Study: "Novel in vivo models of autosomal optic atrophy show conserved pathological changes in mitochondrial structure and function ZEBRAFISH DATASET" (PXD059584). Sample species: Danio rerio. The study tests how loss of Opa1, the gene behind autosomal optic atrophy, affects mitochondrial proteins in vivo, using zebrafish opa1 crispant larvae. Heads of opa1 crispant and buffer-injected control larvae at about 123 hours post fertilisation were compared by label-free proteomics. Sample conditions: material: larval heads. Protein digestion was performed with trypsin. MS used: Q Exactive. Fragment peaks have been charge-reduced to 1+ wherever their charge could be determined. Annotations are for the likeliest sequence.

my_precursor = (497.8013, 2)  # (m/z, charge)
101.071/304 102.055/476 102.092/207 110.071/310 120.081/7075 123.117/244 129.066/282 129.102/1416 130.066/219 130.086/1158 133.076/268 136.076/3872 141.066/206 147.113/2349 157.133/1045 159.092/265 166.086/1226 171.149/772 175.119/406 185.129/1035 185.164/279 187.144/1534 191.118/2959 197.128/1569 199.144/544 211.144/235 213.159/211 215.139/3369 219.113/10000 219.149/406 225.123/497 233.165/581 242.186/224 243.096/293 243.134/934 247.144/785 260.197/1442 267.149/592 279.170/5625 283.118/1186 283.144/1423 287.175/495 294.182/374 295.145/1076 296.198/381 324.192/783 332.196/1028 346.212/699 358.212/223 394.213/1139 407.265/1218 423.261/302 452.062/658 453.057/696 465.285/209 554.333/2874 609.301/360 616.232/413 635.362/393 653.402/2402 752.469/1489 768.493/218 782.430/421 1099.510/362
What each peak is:
y1 +K 147.11
y2 +I 260.20
y3 +F 407.27
y4 +F 554.33
y5 +V 653.40
y6 +V 752.47
b2 +EL 243.13
y1-H2O 129.10
y1-NH3 130.09
y2-H2O 242.19
b2-H2O 225.12
b3-H2O 324.19
b4-H2O 423.26
a1 102.06
a2 215.14
internal-VVF 346.21
internal-VFF 394.21
imm. F 120.08
Ranking:
- ELVVFFIK, firm
Modifications: none; Molecular formula: C51H79N9O11; Error: -1.9 ppm; Bond coverage: 6 of 7; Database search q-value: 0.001; Protein match: Bcl-2-like protein 1 (bcl2l1, Q90Z98); Residues: 7-14; Precursor neutral mass: 993.588 Da; Order not shown by the fragments: E1-L2